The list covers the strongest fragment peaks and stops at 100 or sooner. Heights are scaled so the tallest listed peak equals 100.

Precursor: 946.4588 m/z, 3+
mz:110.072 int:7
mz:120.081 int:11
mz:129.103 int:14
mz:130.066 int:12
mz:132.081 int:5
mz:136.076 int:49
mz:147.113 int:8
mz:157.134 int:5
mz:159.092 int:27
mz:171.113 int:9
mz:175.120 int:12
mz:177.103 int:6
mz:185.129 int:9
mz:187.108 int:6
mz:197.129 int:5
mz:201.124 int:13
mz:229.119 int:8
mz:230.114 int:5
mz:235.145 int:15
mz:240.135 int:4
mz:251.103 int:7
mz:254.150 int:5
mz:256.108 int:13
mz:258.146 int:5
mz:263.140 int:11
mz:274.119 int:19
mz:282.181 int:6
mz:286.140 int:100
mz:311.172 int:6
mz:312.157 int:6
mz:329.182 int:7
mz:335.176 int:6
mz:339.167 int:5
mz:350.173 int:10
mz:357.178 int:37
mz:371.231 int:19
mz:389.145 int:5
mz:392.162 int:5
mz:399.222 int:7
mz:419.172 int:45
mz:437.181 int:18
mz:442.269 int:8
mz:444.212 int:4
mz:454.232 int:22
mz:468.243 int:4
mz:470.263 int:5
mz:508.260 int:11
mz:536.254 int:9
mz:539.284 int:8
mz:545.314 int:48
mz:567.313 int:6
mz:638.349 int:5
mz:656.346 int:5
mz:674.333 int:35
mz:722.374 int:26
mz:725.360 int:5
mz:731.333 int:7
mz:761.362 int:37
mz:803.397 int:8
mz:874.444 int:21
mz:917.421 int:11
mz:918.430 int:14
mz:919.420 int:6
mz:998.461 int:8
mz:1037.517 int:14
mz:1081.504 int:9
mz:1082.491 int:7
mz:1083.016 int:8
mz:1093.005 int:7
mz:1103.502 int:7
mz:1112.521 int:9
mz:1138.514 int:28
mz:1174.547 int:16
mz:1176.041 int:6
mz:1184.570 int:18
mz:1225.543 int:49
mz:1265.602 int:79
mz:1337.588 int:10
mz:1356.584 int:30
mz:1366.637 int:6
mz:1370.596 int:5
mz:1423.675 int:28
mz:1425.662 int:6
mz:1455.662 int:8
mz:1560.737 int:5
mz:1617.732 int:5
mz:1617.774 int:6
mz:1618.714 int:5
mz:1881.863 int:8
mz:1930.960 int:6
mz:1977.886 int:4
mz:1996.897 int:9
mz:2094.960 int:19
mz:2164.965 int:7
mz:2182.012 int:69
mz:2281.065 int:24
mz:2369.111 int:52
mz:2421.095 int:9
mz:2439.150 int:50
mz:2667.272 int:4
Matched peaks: 175.12 = y(1) +R, 674.33 = y(5), 761.36 = y(6) +S, 874.44 = y(7) +L, 1037.52 = y(8) +Y, 1265.60 = y(10) +PM, 1366.64 = y(11) +T, 1423.68 = y(12) +G, 1560.74 = y(13) +H, 1617.73 = y(14) +G, 1881.86 = y(16) +YT, 998.46 = y(17)++ +N, 2094.96 = y(18) +V, 2182.01 = y(19) +S, 2281.07 = y(20) +V, 1184.57 = y(21)++ +S, 2439.15 = y(22) +A, 2667.27 = y(24) +DL, 171.11 = b(2) +IG, 286.14 = b(3) +D, 399.22 = b(4) +L, 470.26 = b(5) +A, 1977.89 = y(17)-H2O, 2164.97 = y(19)-NH3, 1082.49 = y(19)-H2O++, 1176.04 = y(21)-NH3++, 539.28 = b(6)-H2O, 638.35 = b(7)-H2O, 258.15 = a(3), 371.23 = a(4), 442.27 = a(5), 157.13 = internal LA-CO, 185.13 = internal LA, 187.11 = internal SV, 201.12 = internal LS, 229.12 = internal DL, 357.18 = internal GDLA, 392.16 = internal PMY, 110.07 = imm H, 136.08 = imm Y
Proposed peptide: IGDLASVSVNYTGHGTPMYLSPEIC[Carbamidomethyl]R (0.99)
Modified residues: carbamidomethylation on C25
Molecular formula: C123H193N33O40S2
Theoretical neutral mass: 2836.3524 Da
Explained intensity: 51%
Protein match: Protein kinase, putative (Tb10.70.4100, Q38BR3)
Observed mass: 2836.355 Da
Order not fixed by the main ion series: I1-G2, Y11-T12, P17-M18, P22-C25

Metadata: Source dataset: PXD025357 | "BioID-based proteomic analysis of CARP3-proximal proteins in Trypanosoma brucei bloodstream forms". The sample comes from Trypanosoma brucei. Recorded for this sample: material: cells; time: bloodstream form. Enzyme: trypsin. Spectrometer: Q Exactive. The peak lists were processed by MaxQuant, which moves fragments of known charge to their 1+ m/z.